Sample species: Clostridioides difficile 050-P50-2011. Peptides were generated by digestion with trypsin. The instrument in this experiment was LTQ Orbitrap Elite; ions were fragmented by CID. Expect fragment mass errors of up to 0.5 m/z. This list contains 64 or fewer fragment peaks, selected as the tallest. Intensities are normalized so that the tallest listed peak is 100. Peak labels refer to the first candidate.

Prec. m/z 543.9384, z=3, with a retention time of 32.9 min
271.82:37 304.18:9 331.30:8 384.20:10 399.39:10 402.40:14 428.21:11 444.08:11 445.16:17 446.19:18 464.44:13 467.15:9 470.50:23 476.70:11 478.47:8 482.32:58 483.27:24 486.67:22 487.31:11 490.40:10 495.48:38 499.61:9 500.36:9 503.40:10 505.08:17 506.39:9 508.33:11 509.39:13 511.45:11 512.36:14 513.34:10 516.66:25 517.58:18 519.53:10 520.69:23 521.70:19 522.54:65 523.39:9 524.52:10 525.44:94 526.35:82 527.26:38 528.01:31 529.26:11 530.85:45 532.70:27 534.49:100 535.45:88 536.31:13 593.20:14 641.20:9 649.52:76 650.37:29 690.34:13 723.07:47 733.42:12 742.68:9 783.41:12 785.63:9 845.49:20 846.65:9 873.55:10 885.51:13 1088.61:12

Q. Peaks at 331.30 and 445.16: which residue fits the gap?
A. Taking the difference yields 113.86, in agreement with asparagine (N), residue mass 114.04.

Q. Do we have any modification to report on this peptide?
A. Yes (oxidation on M3).

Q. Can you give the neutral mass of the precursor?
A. Computed: 1628.793 Da. Method: (m/z − 1.00728) × 3.

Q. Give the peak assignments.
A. y3 = 331.30; y4 = 445.16; y5 2+ = 271.82; y12 2+ = 649.52; y13 2+ = 723.07; y13 3+ = 482.32; b4 = 446.19; b6 = 690.34; b9 2+ = 495.48; b10 = 1088.61; b4-H2O or y4-NH3 = 428.21; b11 2+ or y11 2+ = 593.20

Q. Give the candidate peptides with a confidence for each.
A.
- ANM[Oxidation]LDEKGNVPNVGR | 99%

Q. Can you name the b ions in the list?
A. b4, b6, b9 and b10.

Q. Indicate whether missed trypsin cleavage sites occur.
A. Missed cleavage count: 1; located after K7.

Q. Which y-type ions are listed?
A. y3, y4, y5, y12 and y13.

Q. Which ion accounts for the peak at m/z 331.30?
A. Ion y3 is the peak at m/z 331.30: the last 3 residues (VGR), charge 1+.